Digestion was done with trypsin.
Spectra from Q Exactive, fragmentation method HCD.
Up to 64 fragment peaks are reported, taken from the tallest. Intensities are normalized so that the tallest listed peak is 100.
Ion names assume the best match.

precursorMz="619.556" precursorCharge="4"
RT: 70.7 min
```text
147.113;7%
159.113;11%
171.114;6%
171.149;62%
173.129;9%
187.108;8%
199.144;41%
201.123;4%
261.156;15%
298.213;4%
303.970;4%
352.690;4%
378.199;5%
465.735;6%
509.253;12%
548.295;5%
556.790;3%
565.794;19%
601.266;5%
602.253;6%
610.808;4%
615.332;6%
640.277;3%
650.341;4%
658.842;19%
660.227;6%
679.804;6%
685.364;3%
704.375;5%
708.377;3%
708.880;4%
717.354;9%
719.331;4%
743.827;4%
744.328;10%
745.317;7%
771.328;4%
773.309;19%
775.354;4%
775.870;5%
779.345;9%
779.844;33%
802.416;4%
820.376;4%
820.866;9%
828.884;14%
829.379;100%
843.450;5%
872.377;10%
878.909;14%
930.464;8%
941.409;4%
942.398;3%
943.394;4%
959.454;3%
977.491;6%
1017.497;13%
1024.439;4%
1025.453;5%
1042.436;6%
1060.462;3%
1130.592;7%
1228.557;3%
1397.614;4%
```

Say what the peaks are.
147.113 [y1]; 378.199 [y4]; 465.735 [y10^2]; 509.253 [y11^2]; 556.790 [y12-H2O^2]; 565.794 [y12^2]; 615.332 [y13^2]; 658.842 [y14^2]; 660.227 [b5]; 685.364 [y7]; 708.377 [y15^2]; 708.880 [y15^2 iso1]; 745.317 [a6]; 773.309 [b6]; 802.416 [y17^2]; 872.377 [b7]; 930.464 [y10]; 941.409 [b8-H2O]; 1017.497 [y11]; 1042.436 [b9-H2O]; 1060.462 [b9]; 1130.592 [y12]; 1228.557 [b11-H2O]

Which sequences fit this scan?
YEHDDIVSTVSVLSSGTHAVSGSK - 99%

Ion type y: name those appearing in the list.
y1, y4, y7, y10, y11, y12, y13, y14, y15 and y17.

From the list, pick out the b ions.
b5, b6, b7 and b9.

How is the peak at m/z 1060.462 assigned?
The ion at m/z 1060.462 is b9, corresponding to the first 9 residues (YEHDDIVST), charge 1+.

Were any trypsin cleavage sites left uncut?
There are none.